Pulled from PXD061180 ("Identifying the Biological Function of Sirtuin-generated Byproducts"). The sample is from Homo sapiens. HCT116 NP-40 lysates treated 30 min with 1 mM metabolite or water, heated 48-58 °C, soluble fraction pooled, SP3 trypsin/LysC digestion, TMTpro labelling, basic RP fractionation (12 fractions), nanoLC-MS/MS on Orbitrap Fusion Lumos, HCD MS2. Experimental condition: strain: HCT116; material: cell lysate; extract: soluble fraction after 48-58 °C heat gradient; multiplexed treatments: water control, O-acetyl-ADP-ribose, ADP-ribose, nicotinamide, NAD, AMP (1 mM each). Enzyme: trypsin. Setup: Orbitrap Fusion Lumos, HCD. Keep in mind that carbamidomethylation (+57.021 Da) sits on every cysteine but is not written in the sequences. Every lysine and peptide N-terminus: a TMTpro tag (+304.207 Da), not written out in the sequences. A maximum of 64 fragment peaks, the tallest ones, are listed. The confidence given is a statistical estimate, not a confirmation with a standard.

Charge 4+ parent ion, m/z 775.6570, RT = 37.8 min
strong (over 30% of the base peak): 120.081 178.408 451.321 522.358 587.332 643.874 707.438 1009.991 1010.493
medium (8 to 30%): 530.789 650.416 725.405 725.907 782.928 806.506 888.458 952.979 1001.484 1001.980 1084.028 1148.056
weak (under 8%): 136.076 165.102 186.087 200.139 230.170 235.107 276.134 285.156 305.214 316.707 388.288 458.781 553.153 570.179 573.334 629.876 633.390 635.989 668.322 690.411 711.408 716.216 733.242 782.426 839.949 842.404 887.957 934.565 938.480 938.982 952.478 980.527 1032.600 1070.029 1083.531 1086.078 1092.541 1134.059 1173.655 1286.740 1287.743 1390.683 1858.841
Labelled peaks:
451.321 y1 +K
522.358 y2 +A
650.416 y3 +Q
707.438 y4 +G
806.506 y5 +V
934.565 y6 +Q
530.789 b7++
1173.655 b8 +I
587.332 b8++
1286.740 b9 +I
643.874 b9++
725.405 b10++ +Y
782.426 b11++ +N
887.957 b13++ +NN(-nh3)
952.478 b14++ +E
1009.991 b15++ +D
1083.531 b16++ +F
633.390 y3-NH3
690.411 y4-NH3
1001.484 b15-NH3++
186.087 NA internal
276.134 FQ internal
285.156 QVG internal
120.081 immonium F
136.076 immonium Y
305.214 whole tag
725.907 b10++ M+1
782.928 b11++ M+1
1001.980 b15-NH3++ M+1
1287.743 b9 M+1
Peptide matches: {"TSRPENAIIYNNN(-nh3)EDFQVGQAK": "35%", "TSRPENAIIYNN(-nh3)NEDFQVGQAK": "35%", "something unlisted": "30%"}
Too few site-determining ions to place the modification firmly.